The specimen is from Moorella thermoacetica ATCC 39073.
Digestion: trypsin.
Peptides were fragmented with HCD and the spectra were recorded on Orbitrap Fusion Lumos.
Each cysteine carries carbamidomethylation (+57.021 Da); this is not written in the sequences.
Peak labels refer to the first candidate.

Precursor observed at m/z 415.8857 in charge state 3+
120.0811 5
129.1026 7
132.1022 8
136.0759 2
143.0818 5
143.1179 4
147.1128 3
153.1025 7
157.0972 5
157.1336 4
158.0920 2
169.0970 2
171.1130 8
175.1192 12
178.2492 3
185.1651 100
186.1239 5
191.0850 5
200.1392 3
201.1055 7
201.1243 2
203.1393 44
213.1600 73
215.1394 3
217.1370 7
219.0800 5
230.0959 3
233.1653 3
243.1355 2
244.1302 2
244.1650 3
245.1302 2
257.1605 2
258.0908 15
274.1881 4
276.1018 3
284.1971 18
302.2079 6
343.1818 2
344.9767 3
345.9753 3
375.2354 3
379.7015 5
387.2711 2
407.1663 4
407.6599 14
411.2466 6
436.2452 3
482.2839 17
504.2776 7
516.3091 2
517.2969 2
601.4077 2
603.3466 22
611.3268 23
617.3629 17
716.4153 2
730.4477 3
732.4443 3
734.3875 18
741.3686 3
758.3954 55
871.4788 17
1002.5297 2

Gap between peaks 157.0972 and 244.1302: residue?
Here the gap is 87.0330, a match for serine (S) with its residue mass of 87.0320.

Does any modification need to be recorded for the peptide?
Negative.

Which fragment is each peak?
y1 +R 175.12
y2 +V 274.19
y3 +H 411.25
y4 +A 482.28
y5 +E 611.33
y6 +F 758.40
y6++ 379.70
y7 +I 871.48
y7++ 436.25
y8 +M 1002.53
b2 +VG 157.10
b3 +S 244.13
y1-NH3 158.09
y2-NH3 257.16
y6-NH3 741.37
a2 129.10
GSM-H2O internal 258.09
GSM internal 276.10
Imm-F 120.08

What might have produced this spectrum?
VGSMIFEAHVR (confident)

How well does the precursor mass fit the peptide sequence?
Since the calculated m/z is 415.8851, the error works out to +1.4 ppm.